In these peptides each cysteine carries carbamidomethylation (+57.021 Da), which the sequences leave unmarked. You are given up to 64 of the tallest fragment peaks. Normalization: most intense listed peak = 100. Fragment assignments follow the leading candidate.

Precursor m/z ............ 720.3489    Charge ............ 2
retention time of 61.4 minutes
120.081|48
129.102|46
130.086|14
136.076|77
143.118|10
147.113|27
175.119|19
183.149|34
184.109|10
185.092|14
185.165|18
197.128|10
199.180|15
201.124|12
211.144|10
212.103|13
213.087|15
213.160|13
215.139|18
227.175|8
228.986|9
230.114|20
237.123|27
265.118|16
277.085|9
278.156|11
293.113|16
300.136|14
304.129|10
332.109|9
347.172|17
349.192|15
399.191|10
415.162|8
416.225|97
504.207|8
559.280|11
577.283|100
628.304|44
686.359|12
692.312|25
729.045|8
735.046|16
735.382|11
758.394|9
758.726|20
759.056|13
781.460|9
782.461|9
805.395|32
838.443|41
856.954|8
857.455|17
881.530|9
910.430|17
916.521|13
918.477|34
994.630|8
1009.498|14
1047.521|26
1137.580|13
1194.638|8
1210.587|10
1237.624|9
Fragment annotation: 147.113 [y1 +K], 278.156 [y2 +M], 349.192 [y3 +A], 577.283 [y5 +PM], 692.312 [y6 +D], 805.395 [y7 +L], 918.477 [y8 +L], 1047.521 [y9 +E], 1210.587 [y10 +Y], 230.114 [b3 +AGT], 129.102 [y1-H2O], 130.086 [y1-NH3], 212.103 [b3-H2O], 504.207 [b5-H2O], 300.136 [internal-PMA], 415.162 [internal-DPMA], 136.076 [imm(Y)]
Hits: {"AGTYELLDPMAMK": "99%"}
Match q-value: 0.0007
Observed mass: 1438.683 Da
Order not fixed by the main ion series: A1-T3, P9-M10

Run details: Conditions of this sample: organism: Metallosphaera javensis and Candidatus Micrarchaeota ARM-1; material: whole cells; treatment: co-culture with symbiont ARM-1. The peptides result from digestion with trypsin. For these measurements the instrument was Orbitrap Exploris 480 and fragmentation was done by HCD.